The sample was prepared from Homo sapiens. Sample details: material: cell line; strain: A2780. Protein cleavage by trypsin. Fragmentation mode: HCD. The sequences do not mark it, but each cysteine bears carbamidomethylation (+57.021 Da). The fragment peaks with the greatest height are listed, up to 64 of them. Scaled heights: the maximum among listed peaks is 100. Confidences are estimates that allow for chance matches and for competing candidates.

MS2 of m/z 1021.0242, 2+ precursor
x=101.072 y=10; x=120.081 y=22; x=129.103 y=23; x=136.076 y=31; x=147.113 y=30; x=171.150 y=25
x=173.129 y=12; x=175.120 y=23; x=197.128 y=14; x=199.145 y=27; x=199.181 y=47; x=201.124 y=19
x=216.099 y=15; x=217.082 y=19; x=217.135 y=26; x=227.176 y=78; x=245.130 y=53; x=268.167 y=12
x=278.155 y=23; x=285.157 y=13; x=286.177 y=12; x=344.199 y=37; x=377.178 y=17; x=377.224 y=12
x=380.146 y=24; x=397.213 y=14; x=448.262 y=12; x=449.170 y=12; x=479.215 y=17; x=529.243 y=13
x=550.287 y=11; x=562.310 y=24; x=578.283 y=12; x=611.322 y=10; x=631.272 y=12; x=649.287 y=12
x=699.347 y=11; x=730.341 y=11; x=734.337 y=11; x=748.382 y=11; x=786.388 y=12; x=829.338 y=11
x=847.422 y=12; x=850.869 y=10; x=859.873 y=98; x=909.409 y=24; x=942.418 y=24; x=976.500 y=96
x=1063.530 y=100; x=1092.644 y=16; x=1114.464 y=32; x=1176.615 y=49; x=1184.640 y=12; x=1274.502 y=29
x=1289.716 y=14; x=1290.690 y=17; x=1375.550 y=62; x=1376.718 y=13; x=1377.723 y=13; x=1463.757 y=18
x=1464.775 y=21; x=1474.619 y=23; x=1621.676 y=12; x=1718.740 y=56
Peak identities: 147.113: y1 +K, 278.155: y2 +M, 377.224: y3 +V, 448.262: y4 +A, 562.310: y5 +N, 976.500: y9, 1063.530: y10 +S, 1176.615: y11 +L, 1289.716: y12 +L, 1376.718: y13 +S, 1463.757: y14 +S, 199.145: b2 +VV, 286.177: b3 +S, 578.283: b5 +Q[+0.9840]Y, 129.103: y1-H2O, 268.167: b3-H2O, 397.213: b4-H2O, 734.337: b7-H2O, 847.422: b8-H2O, 171.150: a2, 550.287: a5, 285.157: internal VNA, 380.146: internal SQ[+0.9840]Y, 479.215: internal VSQ[+0.9840]Y, 529.243: internal PMSVN, 136.076: immonium Y, 1377.723: y13 iso1
Assignment: VVSQ[+0.9840]YSSLLSPMSVNAVMK (secure)
Calculated mass: 2040.0272 Da
Error: +3.3 ppm
Bonds covered: 13 of 18
Precursor neutral mass: 2040.034 Da
Residues the ladder does not order: Q4-Y5, P11-V14